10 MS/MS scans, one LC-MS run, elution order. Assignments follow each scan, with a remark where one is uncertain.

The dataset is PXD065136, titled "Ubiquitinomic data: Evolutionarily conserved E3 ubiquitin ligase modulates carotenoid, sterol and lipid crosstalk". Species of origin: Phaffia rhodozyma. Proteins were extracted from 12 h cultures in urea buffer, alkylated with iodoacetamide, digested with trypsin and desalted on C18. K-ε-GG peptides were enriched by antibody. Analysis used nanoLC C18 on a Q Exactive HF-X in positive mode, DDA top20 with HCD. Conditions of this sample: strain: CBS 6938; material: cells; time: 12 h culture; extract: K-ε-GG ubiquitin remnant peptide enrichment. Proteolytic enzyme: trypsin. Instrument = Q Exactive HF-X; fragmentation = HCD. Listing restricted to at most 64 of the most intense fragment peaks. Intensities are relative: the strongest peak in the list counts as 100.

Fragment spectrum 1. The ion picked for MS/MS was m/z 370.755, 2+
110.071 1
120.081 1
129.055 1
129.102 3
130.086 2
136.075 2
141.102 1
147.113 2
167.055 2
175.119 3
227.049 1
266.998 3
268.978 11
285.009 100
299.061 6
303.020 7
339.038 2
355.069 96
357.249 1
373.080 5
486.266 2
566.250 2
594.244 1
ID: AALKPIK [doubtful]
Ion assignments:
* 147.113 = y1
* 357.249 = y3
* 129.102 = y1-18
* 130.086 = y1-17

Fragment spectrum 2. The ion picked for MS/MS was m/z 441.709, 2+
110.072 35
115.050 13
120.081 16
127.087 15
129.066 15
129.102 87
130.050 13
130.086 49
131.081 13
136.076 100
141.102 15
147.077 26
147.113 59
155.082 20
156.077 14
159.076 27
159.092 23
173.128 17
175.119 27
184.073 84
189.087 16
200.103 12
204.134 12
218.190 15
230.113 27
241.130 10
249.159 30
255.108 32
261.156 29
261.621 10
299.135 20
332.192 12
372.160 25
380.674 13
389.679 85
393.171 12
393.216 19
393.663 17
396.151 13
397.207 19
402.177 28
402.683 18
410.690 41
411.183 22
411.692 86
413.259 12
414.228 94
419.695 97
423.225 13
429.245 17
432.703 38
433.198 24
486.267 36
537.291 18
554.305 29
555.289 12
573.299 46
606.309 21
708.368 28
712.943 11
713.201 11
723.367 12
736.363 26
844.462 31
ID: no confident match

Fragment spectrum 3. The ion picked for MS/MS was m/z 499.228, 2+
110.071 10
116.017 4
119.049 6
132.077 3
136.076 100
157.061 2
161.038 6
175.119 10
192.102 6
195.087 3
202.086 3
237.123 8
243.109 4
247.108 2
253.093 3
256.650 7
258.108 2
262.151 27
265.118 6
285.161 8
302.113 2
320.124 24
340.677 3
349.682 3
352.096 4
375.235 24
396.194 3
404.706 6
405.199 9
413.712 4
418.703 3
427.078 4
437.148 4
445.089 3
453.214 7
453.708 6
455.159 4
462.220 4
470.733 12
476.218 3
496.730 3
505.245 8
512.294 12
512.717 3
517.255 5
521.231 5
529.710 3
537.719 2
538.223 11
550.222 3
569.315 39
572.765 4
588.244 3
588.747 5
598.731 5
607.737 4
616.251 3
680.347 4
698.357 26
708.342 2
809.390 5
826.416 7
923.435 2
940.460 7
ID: unknown

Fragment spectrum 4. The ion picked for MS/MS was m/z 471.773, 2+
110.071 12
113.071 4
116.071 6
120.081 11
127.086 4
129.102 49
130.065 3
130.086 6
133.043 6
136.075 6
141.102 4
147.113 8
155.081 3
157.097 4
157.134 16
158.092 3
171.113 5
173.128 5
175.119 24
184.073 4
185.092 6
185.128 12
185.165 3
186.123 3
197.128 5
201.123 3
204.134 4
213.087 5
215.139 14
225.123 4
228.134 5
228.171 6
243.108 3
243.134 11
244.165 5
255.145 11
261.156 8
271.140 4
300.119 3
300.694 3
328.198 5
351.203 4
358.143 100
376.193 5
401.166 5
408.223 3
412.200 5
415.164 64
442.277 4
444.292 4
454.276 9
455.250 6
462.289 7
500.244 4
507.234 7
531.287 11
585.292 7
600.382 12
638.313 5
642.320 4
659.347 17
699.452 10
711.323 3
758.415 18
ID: ALVQEQVR [leaning]
Ion assignments:
* 175.119 = y1
* 531.287 = y4
* 659.347 = y5
* 758.415 = y6
* 185.128 = b2
* 158.092 = y1-17
* 642.320 = y5-17
* 157.134 = a2

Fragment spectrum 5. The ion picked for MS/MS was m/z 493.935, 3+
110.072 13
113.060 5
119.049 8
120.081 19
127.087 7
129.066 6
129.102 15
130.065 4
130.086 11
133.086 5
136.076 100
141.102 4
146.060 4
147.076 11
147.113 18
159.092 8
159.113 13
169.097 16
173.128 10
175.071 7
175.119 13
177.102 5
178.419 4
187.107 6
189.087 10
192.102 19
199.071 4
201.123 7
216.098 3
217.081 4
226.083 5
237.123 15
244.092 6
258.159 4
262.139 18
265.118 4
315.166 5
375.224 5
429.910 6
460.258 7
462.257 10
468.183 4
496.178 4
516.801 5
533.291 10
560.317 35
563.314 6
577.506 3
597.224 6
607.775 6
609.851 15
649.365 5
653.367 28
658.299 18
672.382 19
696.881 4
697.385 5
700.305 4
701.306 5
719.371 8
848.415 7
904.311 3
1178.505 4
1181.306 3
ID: SSSVSINRPTYLR [confident]
Elemental formula: C63H106N20O21
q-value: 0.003
From protein: Uncharacterized protein (A0A0F7SSZ3)
Ion assignments:
* 175.119 = y1
* 649.365 = y5
* 460.258 = y7^2
* 516.801 = y8^2
* 560.317 = y9^2
* 609.851 = y10^2
* 653.367 = y11^2
* 696.881 = y12^2
* 175.071 = b2
* 244.092 = b3-18
* 658.299 = b7-17
* 147.076 = a2
* 315.166 = int(SIN)
* 136.076 = imm. Y
* 697.385 = y12^2+i
Apparently also in the isolation window: YTNDHEWASLDK (3+, m/z 493.56): y1 147.113, y2 262.139, b2 265.118, y3 375.224, y4 462.257, y5 533.291, y6 719.371, y7 848.415

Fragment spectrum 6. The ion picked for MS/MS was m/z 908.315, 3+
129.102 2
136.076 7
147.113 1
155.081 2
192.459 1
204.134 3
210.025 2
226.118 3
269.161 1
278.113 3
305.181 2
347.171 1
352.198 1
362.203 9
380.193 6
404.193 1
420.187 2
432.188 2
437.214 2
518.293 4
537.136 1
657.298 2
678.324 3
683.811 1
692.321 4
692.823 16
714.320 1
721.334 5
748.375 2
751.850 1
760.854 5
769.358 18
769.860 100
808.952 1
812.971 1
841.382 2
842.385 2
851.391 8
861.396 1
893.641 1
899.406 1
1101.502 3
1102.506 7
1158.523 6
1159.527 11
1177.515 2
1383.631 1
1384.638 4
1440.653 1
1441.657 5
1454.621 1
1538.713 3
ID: no confident match
Seems to contain ions of: GGYPGPQGPYYC(+57.02)GVGTGK (2+, m/z 907.91): y1 147.113, y2 204.134, b3 278.113, y3 305.181, y4 362.203, b5 432.188, y6 518.293, b7 657.298, y7 678.324, b8 714.320, y8 841.382, y10 1101.502, y11 1158.523, y13 1383.631, y14 1440.653

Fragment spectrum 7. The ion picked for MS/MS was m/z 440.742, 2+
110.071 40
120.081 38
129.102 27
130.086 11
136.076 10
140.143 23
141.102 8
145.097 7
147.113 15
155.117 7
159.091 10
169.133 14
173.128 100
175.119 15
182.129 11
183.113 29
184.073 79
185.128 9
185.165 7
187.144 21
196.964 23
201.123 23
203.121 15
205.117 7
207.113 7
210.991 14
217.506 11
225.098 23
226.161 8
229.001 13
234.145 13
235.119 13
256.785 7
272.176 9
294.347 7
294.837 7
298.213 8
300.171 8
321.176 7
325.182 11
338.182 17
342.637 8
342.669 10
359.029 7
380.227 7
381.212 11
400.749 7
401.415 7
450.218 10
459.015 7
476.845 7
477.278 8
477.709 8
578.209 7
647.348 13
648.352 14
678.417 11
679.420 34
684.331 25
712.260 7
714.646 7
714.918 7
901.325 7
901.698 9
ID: no reliable match

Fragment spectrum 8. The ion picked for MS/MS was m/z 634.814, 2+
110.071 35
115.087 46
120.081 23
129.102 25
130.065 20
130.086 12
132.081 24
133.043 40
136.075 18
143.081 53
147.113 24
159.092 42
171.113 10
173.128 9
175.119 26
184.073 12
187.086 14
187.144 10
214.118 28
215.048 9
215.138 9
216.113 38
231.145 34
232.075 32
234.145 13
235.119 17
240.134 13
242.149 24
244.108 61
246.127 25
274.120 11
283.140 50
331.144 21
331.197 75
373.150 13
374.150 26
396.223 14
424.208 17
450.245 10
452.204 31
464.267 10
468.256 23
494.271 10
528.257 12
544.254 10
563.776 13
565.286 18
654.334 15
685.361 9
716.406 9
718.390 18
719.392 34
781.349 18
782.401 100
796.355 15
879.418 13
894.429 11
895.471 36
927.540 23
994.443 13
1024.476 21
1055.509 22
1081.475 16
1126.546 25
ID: no confident match

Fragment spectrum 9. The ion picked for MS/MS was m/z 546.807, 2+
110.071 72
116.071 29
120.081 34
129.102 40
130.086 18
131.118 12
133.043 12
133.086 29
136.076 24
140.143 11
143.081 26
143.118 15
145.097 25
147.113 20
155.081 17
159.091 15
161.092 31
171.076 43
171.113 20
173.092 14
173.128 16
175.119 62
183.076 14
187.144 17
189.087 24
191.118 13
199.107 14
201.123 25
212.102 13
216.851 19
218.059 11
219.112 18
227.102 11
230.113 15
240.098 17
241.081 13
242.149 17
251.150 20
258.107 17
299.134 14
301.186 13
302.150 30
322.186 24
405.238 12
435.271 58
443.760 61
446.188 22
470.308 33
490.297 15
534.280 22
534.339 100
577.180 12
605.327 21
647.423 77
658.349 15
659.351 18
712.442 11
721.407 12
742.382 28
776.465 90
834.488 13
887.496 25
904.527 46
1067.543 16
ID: HLVHDVLMK at M+1 [doubtful] or LGGLETSLFR [doubtful]
Different peptides fit this precursor.
Ion assignments for the leading candidate:
* 147.113 = y1
* 490.297 = y4
* 605.327 = y5
* 742.382 = y6
* 251.150 = b2
* 129.102 = y1-18
* 130.086 = y1-17
* 110.071 = imm. H

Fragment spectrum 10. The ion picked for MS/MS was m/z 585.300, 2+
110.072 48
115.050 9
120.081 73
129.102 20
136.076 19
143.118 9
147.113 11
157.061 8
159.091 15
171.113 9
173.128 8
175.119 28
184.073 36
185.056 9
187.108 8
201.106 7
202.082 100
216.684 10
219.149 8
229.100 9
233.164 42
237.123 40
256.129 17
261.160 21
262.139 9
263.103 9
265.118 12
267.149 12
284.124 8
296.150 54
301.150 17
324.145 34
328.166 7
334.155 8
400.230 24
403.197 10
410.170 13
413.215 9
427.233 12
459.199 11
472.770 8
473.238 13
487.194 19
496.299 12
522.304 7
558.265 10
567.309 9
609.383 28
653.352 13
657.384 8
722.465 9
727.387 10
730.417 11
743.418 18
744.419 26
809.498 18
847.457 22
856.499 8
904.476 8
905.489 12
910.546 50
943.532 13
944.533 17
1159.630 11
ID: unidentified
Seems to contain ions of: SNVFFDVSISQKPAGR (3+, m/z 584.64): y1 175.119, b2 202.082, b3 301.150, y4 400.230, y7 743.418, y8 856.499, y9 943.532